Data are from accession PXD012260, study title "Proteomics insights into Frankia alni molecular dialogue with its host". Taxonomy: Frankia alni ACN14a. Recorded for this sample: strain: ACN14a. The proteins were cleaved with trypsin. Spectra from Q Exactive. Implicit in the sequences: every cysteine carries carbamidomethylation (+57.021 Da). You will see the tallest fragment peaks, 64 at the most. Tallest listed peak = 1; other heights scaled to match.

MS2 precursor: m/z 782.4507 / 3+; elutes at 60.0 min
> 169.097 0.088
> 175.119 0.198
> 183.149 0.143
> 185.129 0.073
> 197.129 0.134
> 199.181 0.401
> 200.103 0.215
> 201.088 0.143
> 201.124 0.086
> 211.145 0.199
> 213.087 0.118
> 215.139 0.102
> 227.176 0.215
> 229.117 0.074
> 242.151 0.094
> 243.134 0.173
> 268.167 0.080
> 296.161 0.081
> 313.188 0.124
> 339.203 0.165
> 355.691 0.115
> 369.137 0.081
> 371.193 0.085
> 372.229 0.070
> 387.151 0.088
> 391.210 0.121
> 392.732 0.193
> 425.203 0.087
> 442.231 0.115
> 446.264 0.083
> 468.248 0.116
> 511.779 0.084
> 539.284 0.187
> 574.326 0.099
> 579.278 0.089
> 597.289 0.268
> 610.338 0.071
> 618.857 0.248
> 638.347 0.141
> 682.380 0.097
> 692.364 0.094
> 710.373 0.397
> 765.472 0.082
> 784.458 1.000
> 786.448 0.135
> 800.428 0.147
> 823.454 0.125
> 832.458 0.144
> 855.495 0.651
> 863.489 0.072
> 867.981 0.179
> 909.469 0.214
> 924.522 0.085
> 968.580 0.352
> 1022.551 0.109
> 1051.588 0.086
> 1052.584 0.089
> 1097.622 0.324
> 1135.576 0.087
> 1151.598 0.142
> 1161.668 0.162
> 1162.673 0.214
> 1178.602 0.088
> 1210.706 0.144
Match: LLPDSSPLIAQLEIAPLQEAVK
Assignment confidence: 0.90
PTMs: none | Elemental formula: C107H181N25O33 | Explained intensity: 51% | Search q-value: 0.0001 | From protein: Beta sliding clamp (dnaN, Q0RUQ2) | Location: 281-302 | Organism: Frankia alni | Measured neutral mass: 2344.330 Da | Stretches of unproven order: P3-P7, I9-Q11, P16-L17, E19-K22
Annotation:
199.181  a2
227.176  b2
313.188  internal IAQ
339.203  internal PLQ
371.193  internal QLE
387.151  internal PDSS
392.732  y7²⁺
442.231  internal AQLE
446.264  y4
468.248  internal PLQE
539.284  internal PLQEA
574.326  y5
597.289  internal PDSSPL
682.380  a7
692.364  b7-H2O
710.373  b7
784.458  y7
823.454  b8
855.495  y8
968.580  y9
1097.622  y10
1210.706  y11